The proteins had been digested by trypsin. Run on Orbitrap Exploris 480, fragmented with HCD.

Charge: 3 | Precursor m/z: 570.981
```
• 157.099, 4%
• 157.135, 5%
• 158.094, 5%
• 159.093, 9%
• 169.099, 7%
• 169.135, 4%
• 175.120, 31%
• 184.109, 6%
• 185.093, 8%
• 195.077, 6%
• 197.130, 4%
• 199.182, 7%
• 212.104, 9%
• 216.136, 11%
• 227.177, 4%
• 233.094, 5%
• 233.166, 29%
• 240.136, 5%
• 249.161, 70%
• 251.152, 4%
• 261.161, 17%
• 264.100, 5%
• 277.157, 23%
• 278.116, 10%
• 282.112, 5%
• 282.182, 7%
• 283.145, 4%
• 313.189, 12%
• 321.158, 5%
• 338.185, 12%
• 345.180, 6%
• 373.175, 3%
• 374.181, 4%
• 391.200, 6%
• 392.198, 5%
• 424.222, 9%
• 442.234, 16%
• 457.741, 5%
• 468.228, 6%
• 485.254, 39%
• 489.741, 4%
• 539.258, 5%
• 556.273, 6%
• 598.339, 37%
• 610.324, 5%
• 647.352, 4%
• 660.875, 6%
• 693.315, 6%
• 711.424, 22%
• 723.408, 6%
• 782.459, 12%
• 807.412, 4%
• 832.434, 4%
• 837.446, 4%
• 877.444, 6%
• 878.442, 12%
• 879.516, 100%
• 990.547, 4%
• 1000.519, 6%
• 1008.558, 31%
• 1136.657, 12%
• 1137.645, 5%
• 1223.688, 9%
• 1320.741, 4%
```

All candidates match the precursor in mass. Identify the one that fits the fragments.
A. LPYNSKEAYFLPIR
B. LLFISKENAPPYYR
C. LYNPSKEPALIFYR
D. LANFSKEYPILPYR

Final answer: C, LYNPSKEPALIFYR. Matched b and y ions: 6 for A, 3 for B, 16 for C and 2 for D.

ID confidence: 0.99
Labelled peaks: 157.099 = int PS-CO, 158.094 = y1-NH3, 169.099 = int PA, 175.120 = y1, 184.109 = int NP-CO, 185.093 = int PS, 199.182 = int LI-CO, 212.104 = int NP, 216.136 = int SK, 227.177 = int LI, 233.166 = int IF-CO, 249.161 = a2, 261.161 = int IF, 277.157 = b2, 278.116 = int YN, 282.182 = int PAL, 313.189 = int PSK, 321.158 = y2-NH3, 338.185 = y2, 345.180 = int SKE, 391.200 = b3, 442.234 = int PSKE, 468.228 = y3-NH3, 485.254 = y3, 598.339 = y4, 610.324 = int PSKEPA, 660.875 = y11²⁺, 711.424 = y5, 782.459 = y6, 832.434 = b7, 879.516 = y7, 990.547 = y8-H2O, 1000.519 = b9, 1008.558 = y8, 1136.657 = y9, 1223.688 = y10, 1320.741 = y11